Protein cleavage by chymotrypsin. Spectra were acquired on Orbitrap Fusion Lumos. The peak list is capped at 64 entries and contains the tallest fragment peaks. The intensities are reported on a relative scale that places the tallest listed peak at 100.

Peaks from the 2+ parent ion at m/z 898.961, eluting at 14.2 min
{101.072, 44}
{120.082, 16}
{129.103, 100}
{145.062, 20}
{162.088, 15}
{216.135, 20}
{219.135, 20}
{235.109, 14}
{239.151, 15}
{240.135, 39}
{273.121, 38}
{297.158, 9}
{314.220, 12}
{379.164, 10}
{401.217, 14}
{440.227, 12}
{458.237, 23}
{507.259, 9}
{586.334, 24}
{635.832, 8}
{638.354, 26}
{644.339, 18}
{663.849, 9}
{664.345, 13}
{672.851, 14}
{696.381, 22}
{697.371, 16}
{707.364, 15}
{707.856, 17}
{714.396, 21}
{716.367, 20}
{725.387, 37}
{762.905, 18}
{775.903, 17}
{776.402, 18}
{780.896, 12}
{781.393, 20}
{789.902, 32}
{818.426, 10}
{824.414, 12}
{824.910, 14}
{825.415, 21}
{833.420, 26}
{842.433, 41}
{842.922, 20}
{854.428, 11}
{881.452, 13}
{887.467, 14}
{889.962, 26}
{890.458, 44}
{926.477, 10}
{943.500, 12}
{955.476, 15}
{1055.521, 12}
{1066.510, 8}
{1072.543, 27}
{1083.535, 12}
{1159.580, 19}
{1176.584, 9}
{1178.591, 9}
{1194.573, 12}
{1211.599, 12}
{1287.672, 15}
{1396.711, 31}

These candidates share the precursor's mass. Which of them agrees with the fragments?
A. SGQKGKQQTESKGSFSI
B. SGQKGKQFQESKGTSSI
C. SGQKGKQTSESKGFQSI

Option A: SGQKGKQQTESKGSFSI. Match counts for b and y ions: 24 for A, 13 for B and 13 for C.

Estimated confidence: 0.99
Annotation:
101.072 imm. Q
120.082 imm. F
145.062 b(2)
216.135 SK internal
219.135 y(2)
235.109 SF internal
273.121 b(3)
314.220 KGK internal
379.164 GSFS internal
401.217 b(4)
440.227 b(5)-18
458.237 b(5)
586.334 b(6)
635.832 b(12)-17^2
638.354 y(6)
644.339 b(12)^2
663.849 b(13)-18^2
664.345 b(13)-18^2 M+1
672.851 b(13)^2
696.381 b(7)-18
697.371 b(7)-17
707.856 b(14)-17^2
714.396 b(7)
716.367 b(14)^2
725.387 y(7)
762.905 y(14)^2
780.896 b(15)-18^2
781.393 b(15)-17^2
789.902 b(15)^2
818.426 y(15)-17^2
824.910 b(16)-17^2
825.415 b(16)-17^2 M+1
833.420 b(16)^2
854.428 y(8)
889.962 parent-18^2
890.458 parent-17^2
926.477 b(9)-17
943.500 b(9)
955.476 y(9)
1055.521 b(10)-17
1066.510 y(10)-17
1072.543 b(10)
1083.535 y(10)
1159.580 b(11)
1194.573 y(11)-17
1211.599 y(11)
1287.672 b(12)
1396.711 y(13)